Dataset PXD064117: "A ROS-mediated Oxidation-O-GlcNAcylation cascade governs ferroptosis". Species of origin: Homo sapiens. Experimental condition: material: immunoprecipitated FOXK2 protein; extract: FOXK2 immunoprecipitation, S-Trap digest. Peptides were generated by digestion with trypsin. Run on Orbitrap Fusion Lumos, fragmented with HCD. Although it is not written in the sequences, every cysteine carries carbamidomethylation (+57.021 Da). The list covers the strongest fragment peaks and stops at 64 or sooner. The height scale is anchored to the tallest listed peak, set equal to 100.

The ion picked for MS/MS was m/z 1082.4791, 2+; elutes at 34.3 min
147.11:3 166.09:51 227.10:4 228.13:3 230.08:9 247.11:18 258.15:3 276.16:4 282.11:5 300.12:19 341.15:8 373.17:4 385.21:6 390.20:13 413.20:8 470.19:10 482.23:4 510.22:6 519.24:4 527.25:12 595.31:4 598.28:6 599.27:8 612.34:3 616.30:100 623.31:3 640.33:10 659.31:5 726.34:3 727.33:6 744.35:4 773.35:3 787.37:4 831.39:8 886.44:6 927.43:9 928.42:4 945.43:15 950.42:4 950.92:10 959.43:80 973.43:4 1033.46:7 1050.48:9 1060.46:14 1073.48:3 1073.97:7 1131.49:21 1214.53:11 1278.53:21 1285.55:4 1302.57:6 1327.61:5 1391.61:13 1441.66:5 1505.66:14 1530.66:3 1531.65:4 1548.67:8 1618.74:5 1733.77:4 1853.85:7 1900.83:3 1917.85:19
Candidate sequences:
  VM(ox)PSDLNLM(ox)ADNSQPENEK	0.99
Elemental formula: C87H142N24O36S2
Mass error: -1.1 ppm
Explained intensity: 85%
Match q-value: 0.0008
Protein match: Forkhead box protein K2 (FOXK2, Q01167)
Residues: 227-245
Protein's organism: Homo sapiens
Assignments:
ion	m/z
y1	147.11
PE internal	227.10
LN internal	228.13
b2	247.11
y2-18	258.15
y2	276.16
PSD-18 internal	282.11
PSD internal	300.12
PEN internal	341.15
y3-17	373.17
y3	390.20
PSDL internal	413.20
PENE internal	470.19
b5-64	482.23
y4	519.24
PSDLN internal	527.25
b6-64	595.31
y5-18	598.28
y5-17	599.27
y5	616.30
PSDLNL internal	640.33
b6	659.31
y6-18	726.34
y6-17	727.33
y6	744.35
b7	773.35
y7	831.39
b8	886.44
y17-64(2+)	927.43
y8	945.43
y17-18(2+)	950.42
y17-17(2+)	950.92
y17(2+)	959.43
b9	1033.46
p-64(2+)	1050.48
y9	1060.46
p-18(2+)	1073.48
p-17(2+)	1073.97
y10	1131.49
y11-64	1214.53
y11	1278.53
y12-64	1327.61
y12	1391.61
y13-64	1441.66
y13	1505.66
b14-18	1530.66
b14-17	1531.65
b14	1548.67
y14	1618.74
y15	1733.77
y17-64	1853.85
y17-17	1900.83
y17	1917.85